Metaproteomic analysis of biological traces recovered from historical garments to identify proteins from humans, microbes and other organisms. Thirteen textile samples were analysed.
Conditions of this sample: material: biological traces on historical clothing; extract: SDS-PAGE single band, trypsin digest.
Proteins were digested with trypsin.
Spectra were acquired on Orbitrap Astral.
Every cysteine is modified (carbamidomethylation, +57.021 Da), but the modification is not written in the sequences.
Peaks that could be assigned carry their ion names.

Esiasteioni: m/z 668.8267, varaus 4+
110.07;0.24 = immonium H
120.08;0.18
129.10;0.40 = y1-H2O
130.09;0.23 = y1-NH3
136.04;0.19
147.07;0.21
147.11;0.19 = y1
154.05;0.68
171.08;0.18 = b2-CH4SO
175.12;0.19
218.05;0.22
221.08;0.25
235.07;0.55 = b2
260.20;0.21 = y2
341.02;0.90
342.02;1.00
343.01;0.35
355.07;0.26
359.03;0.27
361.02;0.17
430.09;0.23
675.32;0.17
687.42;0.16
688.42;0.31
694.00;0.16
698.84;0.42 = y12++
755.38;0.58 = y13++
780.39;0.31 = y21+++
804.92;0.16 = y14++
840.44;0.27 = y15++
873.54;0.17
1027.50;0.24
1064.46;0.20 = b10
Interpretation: SM[Oxidation]VTGKDEEAVLNEVERGEDHALK (0.90)
Formula: C110H182N32O43S
Monoisotopic mass: 2671.2759 Da
Mass error: +0.7 ppm
Share of listed intensity explained: 39%
Observed mass: 2671.278 Da
Order not fixed by the main ion series: S1-M2, T4-E9, N13-A22